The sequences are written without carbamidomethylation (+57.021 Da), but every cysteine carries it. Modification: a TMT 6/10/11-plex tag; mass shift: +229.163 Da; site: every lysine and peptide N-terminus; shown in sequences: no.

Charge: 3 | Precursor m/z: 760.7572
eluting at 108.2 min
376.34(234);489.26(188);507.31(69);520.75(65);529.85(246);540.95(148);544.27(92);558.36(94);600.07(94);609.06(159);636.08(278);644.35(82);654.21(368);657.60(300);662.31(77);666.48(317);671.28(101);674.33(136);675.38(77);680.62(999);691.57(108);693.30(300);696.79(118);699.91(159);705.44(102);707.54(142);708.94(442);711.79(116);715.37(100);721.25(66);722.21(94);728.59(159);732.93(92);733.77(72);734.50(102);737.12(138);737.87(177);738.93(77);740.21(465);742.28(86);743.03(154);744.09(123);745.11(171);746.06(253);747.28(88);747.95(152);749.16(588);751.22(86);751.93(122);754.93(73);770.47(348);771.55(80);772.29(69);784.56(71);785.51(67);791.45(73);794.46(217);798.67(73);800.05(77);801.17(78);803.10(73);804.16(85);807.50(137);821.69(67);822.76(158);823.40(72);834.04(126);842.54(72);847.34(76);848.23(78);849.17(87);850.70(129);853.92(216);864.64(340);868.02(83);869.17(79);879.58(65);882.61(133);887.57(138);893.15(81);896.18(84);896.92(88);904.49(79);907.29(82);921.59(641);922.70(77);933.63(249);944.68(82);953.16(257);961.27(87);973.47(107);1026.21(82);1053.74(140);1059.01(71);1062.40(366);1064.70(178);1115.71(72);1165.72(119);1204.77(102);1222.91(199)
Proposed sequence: SNILIYMTGHGGNGFLK
Chance of being right: 99%
PTMs: only the fixed ones | Molecular formula: C98[13C]8H168N24[15N]2O27S | Calculated mass: 2279.2502 Da | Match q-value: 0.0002 | Source protein: GPI-anchor transamidase (PIGK, Q92643) | Position in protein: 155-171 | Observed mass: 2279.250 Da
Peak labels:
mz,ion
376.34,y1
489.26,y2
529.85,y8++
544.27,b3
558.36,y9++
609.06,y10++
657.60,b4
674.33,y11++
680.62,b10++
693.30,y4
708.94,b11++
754.93,p-H2O+++
770.47,b5
771.55,b5 isotope
794.46,b13++
807.50,y5
864.64,y6
904.49,y7-NH3
921.59,y7
922.70,y7 isotope
933.63,b6
953.16,b16++
1064.70,b7
1115.71,y9
1165.72,b8

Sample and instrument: The sample under study is from Homo sapiens. Recorded for this sample: material: cells; health: high grade serous ovarian cancer; extract: acetyl-lysine peptide enrichment (acetylome); multiplexed conditions: cell line pairs (platinum-sensitive and resistant), carboplatin 8 h, 24 h or vehicle, plus bridge channel. Protease used: trypsin. MS2 spectra: CID, acquired on Orbitrap Fusion. The fragment scans are low resolution (about ±0.5 m/z).